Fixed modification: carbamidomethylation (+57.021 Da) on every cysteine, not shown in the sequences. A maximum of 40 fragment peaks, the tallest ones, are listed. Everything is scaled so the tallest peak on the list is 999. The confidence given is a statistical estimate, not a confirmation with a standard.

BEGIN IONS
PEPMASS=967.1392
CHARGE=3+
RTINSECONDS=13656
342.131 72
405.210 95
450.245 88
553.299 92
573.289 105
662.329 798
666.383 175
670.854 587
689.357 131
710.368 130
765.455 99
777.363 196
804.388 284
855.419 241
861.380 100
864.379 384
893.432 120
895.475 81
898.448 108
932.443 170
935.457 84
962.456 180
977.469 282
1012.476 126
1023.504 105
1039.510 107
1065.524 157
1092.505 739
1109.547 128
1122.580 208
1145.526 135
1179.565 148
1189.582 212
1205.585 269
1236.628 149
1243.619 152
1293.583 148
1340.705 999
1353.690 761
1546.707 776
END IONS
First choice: KPLVWVGDLNCAPEDIDLSDPDQFR - 90%
PTMs: only the fixed ones
Molecular formula: C128H195N33O42S
Matched intensity: 45%
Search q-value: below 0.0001
Order not shown by the fragments: K1-A12, P13-D15, P21-D22, Q23-R25
Fragment annotation: [(450.245, "y3 +QFR"), (662.329, "y5 +PD"), (777.363, "y6 +D"), (864.379, "y7 +S"), (977.469, "y8 +L"), (1092.505, "y9 +D"), (1205.585, "y10 +I"), (1546.707, "y13 +PED"), (1353.690, "b12"), (553.299, "b10-NH3²⁺"), (342.131, "internal-PED")]

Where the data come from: Species in the dataset: Homo sapiens and Toxoplasma gondii RH. The sample: strain: RH AP2XII-1 mAID / AP2XI-2 mAID; material: infected human foreskin fibroblast cells; genotype: AP2XII-1 and AP2XI-2 conditional double knockdown (auxin-inducible degron); treatment: indole-3-acetic acid (AP2 depletion); time: 48 h; medium: DMEM with 10% fetal bovine serum. Digestion was done with trypsin. The instrument in this experiment was Q Exactive HF.